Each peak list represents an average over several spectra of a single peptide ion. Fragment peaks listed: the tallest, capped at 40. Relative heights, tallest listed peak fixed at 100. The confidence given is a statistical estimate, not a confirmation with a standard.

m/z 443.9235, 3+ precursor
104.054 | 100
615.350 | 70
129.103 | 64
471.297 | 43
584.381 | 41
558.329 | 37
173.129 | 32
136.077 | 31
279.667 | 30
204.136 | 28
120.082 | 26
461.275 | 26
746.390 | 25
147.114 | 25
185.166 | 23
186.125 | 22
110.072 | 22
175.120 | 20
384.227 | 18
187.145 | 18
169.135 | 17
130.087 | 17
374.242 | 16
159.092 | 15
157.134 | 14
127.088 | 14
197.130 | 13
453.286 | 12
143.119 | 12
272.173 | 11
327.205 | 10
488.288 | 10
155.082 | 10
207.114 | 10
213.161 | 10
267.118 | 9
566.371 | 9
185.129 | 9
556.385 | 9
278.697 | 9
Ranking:
1. GKITAIMGPSGIGK	confident, 99%
Mods: none
Share of listed intensity explained: 66%
Taxon: Escherichia coli
Peak assignments:
104.054 | 100 M immonium
615.350 | 70 y(7)
129.103 | 64 y(1)-H2O
471.297 | 43 b(5)
584.381 | 41 b(6)
558.329 | 37 y(6)
173.129 | 32 unassigned
136.077 | 31 unassigned
279.667 | 30 y(6)²⁺
204.136 | 28 y(2)
120.082 | 26 unassigned
461.275 | 26 y(5)
746.390 | 25 y(8)
147.114 | 25 y(1)
185.166 | 23 unassigned
186.125 | 22 b(2)
110.072 | 22 unassigned
175.120 | 20 unassigned
384.227 | 18 unassigned
187.145 | 18 unassigned
169.135 | 17 unassigned
130.087 | 17 y(1)-NH3
374.242 | 16 y(4)
159.092 | 15 unassigned
157.134 | 14 internal-AI-CO
127.088 | 14 internal-GP-CO
197.130 | 13 unassigned
453.286 | 12 b(5)-H2O
143.119 | 12 unassigned
272.173 | 11 unassigned
327.205 | 10 unassigned
488.288 | 10 unassigned
155.082 | 10 internal-GP
207.114 | 10 unassigned
213.161 | 10 unassigned
267.118 | 9 unassigned
566.371 | 9 b(6)-H2O
185.129 | 9 internal-AI
556.385 | 9 a(6)
278.697 | 9 unassigned

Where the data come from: The analysed material came from Escherichia coli. Which fragmentation method? HCD.